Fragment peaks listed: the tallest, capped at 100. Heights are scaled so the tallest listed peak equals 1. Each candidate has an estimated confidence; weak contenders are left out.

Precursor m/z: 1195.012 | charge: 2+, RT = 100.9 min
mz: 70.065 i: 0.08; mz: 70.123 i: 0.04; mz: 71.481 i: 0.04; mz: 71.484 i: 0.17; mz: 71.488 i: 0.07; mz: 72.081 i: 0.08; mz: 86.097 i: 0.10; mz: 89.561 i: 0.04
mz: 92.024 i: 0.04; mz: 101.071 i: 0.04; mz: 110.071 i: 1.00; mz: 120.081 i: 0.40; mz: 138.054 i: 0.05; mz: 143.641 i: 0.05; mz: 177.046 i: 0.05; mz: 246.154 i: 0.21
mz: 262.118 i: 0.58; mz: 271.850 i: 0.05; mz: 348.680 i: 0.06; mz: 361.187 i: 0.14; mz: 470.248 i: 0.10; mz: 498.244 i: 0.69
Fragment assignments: none
Best hit: no confident match

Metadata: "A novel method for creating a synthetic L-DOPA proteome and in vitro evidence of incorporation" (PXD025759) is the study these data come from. Taxonomy: Homo sapiens. Sample details: strain: SH-SY5Y; material: cell lysate tryptic digest (pooled, untreated cells); treatment: tyrosinase conversion; dose: tyrosinase:peptide 2:1. Protein cleavage by trypsin. Note that the instrument was Q Exactive.